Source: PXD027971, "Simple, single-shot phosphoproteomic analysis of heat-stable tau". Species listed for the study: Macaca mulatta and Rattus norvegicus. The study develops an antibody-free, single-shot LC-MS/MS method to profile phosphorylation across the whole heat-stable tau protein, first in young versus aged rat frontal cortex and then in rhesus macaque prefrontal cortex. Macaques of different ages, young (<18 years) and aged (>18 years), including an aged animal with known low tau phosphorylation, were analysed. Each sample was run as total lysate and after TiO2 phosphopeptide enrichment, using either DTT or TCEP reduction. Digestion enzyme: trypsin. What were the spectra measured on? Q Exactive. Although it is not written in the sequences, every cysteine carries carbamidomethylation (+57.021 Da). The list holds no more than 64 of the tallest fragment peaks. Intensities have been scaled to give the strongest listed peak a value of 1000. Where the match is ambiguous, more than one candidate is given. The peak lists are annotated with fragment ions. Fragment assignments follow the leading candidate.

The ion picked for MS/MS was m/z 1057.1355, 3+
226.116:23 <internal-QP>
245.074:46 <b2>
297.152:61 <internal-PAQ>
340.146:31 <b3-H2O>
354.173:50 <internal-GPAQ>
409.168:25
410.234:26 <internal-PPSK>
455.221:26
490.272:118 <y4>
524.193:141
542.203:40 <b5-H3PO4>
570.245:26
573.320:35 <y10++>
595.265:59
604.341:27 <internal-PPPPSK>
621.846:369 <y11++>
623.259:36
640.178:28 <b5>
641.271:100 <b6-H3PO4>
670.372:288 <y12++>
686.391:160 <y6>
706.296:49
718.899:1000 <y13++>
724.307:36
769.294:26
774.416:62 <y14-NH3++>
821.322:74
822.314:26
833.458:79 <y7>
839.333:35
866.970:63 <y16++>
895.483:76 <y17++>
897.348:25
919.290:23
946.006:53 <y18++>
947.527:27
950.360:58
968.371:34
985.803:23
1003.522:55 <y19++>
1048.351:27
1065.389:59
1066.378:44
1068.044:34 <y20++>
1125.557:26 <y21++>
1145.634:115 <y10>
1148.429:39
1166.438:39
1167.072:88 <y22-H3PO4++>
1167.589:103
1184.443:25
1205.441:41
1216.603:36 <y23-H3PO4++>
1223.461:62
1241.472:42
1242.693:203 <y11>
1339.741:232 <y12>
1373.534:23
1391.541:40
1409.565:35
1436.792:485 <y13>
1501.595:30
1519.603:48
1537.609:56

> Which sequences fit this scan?
EDLS(+79.97)DVT(+79.97)DEDTGPAQPPPPSKFPVPAFR 99%

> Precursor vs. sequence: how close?
Calculated m/z: 1057.1316; error: +3.7 ppm.

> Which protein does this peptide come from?
Rab-like protein 6 (Rabl6, A6JT87, Rattus norvegicus), residues 596 to 623.

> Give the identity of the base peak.
m/z 718.899, ion y13++, the last 13 residues (PPPPSKFPVPAFR), charge 2+.